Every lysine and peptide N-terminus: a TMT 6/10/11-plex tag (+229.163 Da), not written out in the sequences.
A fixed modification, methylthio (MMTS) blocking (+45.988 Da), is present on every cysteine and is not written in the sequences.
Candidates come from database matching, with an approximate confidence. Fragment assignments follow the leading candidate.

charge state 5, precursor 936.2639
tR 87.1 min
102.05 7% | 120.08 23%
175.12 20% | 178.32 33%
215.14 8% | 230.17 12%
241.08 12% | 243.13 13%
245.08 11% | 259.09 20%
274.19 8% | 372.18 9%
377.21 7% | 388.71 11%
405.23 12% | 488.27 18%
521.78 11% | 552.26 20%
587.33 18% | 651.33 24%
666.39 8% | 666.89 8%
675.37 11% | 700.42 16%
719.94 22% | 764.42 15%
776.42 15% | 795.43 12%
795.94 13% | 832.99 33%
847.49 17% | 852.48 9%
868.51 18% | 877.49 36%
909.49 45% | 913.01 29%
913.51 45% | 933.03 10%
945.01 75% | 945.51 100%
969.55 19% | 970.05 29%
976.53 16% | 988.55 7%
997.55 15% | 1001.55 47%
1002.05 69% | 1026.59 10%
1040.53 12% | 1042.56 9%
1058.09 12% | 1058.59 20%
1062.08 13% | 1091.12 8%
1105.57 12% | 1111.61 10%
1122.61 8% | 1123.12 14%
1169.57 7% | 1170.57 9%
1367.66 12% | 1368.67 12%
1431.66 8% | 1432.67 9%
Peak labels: 175.12 y1, 274.19 y2, 405.23 y3, 552.26 y4, 651.33 y5, 764.42 y6, 1040.53 y8, 1169.57 y9, 1431.66 y11, 377.21 b1, 675.37 b4, 776.42 b5, 666.39 b8(2+), 795.43 b10(2+), 909.49 b12(2+), 945.01 b13(2+), 1001.55 b14(2+), 1058.09 b15(2+), 1122.61 b16(2+), 488.27 y4-CH4SO, 587.33 y5-CH4SO, 700.42 y6-CH4SO, 847.49 y7-CH4SO, 976.53 y8-CH4SO, 1105.57 y9-CH4SO, 1367.66 y11-CH4SO, 372.18 int(EEL), 102.05 immonium E, 120.08 immonium F, 230.17 intact tag, 666.89 b8(2+) M+1, 795.94 b10(2+) M+1, 945.51 b13(2+) M+1, 1002.05 b14(2+) M+1, 1058.59 b15(2+) M+1, 1123.12 b16(2+) M+1, 1170.57 y9 M+1, 1368.67 y11-CH4SO M+1, 1432.67 y11 M+1
Peptide call: M[+15.9949]LGQTPTKEELDAIIEEVDEDGSGTIDFEEFLVM[+15.9949]MVR
Confidence: fair
Other possibilities: M[+15.9949]LGQTPTKEELDAIIEEVDEDGSGTIDFEEFLVMM[+15.9949]VR, speculative
Localization is not certain.
Protein match: Troponin C, skeletal muscle (Tnnc2, P20801); Organism: Mus musculus; Observed mass: 4676.283 Da

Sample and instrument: organism=Mus musculus. Recorded for this sample: strain: C57BL/6J; material: quadriceps muscle; extract: TiO2 phosphopeptide enrichment (acetyl-lysine flow-through); sex: male; mixed groups: young, aged, aged + Corylin, pooled reference. The digest was prepared with trypsin. Mass spectrometer: Orbitrap Fusion Lumos.